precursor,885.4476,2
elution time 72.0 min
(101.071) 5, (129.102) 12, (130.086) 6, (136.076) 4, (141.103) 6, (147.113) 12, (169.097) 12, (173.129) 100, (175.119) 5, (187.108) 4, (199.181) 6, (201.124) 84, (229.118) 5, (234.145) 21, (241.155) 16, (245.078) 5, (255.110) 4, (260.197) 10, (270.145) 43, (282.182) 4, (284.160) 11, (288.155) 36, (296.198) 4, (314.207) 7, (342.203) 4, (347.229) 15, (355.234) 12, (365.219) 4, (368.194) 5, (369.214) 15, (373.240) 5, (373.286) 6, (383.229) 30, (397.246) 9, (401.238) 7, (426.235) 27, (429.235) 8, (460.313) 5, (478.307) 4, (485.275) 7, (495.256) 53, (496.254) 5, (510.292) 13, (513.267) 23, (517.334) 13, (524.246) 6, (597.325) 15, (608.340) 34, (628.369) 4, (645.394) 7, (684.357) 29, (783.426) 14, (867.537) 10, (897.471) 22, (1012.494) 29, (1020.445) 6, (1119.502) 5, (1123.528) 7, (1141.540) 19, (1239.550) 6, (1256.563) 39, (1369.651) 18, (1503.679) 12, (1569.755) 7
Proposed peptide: TVSLLDEN(+0.98)NVSSYLSK [fairly high, 95%]; alternatively TVSLLDENN(+0.98)VSSYLSK [very low, 5%]
The site of the modification is ambiguous.
Chemical formula: C76H124N18O30
Precursor error: +4.3 ppm
Cleavages seen: 14 of 15
Neutral mass: 1768.881 Da
Identified fragments, assuming the first:
y1-H2O 129.102
y1-NH3 130.086
imm(Y) 136.076
y1 147.113
VS-H2O internal 169.097
a2 173.129
VS internal 187.108
b2 201.124
LD internal 229.118
y2 234.145
DE internal 245.078
b3-H2O 270.145
b3 288.155
SLL-H2O internal 296.198
SLL internal 314.207
LLD internal 342.203
y3 347.229
b4-H2O 383.229
b4 401.238
SLLD internal 429.235
y4 510.292
y5 597.325
y6 684.357
y7 783.426
y8 897.471
y9 1012.494
y10-H2O 1123.528
y10 1141.540
y11 1256.563
y12 1369.651
y14 1569.755

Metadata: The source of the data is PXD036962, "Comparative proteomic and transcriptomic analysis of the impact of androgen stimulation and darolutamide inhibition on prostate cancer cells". Biological source: Homo sapiens. Sample conditions: strain: VCaP; material: prostate cancer cell line. Proteins were cut into peptides with trypsin. MS instrument: Q Exactive Plus | fragmentation: HCD.